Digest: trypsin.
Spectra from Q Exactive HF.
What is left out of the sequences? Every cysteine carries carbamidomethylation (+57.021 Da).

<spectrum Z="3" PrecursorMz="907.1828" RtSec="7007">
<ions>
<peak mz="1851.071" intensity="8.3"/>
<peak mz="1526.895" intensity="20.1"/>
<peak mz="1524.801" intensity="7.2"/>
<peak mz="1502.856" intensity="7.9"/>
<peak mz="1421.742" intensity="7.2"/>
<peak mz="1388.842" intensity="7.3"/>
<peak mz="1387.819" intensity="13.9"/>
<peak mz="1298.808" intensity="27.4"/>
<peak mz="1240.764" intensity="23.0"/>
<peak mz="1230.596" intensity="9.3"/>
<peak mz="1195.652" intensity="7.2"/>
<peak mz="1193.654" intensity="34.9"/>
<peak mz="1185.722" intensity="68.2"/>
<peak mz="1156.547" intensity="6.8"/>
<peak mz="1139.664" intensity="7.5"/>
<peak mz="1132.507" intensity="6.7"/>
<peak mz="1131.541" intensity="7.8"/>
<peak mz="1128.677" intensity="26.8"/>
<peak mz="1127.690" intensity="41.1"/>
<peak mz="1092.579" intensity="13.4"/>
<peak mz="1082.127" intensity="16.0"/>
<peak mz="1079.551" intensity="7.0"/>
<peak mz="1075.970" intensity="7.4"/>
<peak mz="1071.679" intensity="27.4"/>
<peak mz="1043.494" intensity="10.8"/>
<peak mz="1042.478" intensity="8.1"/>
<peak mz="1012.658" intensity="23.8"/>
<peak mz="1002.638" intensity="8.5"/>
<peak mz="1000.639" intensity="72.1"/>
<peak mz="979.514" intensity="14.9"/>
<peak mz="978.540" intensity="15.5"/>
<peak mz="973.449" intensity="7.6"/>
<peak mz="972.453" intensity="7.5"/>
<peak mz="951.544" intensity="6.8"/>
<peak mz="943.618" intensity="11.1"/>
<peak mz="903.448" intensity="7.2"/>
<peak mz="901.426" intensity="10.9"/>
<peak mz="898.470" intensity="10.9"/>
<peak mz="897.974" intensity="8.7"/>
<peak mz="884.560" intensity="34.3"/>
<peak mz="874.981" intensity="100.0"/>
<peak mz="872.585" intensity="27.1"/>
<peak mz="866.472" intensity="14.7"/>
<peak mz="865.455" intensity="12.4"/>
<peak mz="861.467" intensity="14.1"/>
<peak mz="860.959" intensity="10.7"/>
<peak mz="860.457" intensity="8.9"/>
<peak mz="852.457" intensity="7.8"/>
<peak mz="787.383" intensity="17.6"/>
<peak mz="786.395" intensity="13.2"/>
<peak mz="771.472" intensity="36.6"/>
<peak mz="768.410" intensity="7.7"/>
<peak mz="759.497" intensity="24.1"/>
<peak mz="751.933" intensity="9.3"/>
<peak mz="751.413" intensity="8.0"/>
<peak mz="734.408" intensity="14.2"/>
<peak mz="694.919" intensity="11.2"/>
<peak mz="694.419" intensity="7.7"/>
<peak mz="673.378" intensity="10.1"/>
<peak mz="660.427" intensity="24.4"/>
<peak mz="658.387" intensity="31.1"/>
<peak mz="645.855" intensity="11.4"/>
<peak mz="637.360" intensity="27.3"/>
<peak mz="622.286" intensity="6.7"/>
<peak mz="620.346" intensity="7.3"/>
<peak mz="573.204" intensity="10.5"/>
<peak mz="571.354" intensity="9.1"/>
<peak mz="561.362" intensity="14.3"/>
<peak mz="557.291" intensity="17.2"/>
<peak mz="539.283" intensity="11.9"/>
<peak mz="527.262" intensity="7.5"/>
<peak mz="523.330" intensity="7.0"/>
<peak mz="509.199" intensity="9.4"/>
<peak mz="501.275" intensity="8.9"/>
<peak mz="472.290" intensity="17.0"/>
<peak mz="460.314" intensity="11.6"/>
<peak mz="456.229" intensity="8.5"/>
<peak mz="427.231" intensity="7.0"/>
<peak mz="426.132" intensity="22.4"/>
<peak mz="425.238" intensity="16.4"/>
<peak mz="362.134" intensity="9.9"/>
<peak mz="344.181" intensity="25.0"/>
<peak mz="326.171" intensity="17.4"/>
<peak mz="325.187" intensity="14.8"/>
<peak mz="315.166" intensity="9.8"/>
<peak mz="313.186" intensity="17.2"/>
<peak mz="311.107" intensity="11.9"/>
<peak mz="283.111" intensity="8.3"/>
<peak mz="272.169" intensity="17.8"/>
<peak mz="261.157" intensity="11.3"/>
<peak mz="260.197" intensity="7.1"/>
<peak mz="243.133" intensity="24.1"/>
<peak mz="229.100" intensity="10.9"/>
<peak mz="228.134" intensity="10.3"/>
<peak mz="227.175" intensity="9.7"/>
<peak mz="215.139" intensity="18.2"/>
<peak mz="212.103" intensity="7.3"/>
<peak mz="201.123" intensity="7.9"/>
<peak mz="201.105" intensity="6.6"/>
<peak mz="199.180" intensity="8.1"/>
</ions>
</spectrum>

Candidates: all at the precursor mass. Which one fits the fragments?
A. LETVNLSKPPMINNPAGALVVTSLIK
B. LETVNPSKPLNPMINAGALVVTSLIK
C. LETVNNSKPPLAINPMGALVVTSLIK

Choose B, LETVNPSKPLNPMINAGALVVTSLIK. Ion matches (b and y): 14 for A, 21 for B and 15 for C.

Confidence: 0.99
Fragment ions: {"y10": 1000.639, "y12": 1185.722, "b11": 1193.654, "y13": 1298.808, "y11": 1071.679, "y8": 872.585, "b3": 344.181, "y6": 660.427, "y7": 759.497, "b2": 243.133, "y15": 1526.895, "a2": 215.139, "b3-18": 326.171, "b5": 557.291, "internal PSK": 313.186, "b4-18": 425.238, "y21^2": 1082.127, "internal PLN": 325.187, "y5": 561.362, "b16^2 M+2": 861.467, "b5-18": 539.283, "y4": 460.314, "b12^2": 645.855, "y9": 943.618, "b16^2 M+1": 860.959, "internal TVN": 315.166, "b16^2": 860.457, "internal LNPM": 456.229, "y18": 1851.071, "b8-17": 852.457, "internal PMINA": 527.262, "b13": 1421.742, "y2": 260.197, "internal NPSK": 427.231}
Probable co-eluting peptide: M(ox)YDFLDKLISVSLPR, 2+, precursor 906.98. Ions: y2 272.169, b2 311.107, b3 426.132, y4 472.290, y5 571.354, b4 573.204, y6 658.387, y7 771.472, y8 884.560, y11 1240.764, y13 1502.856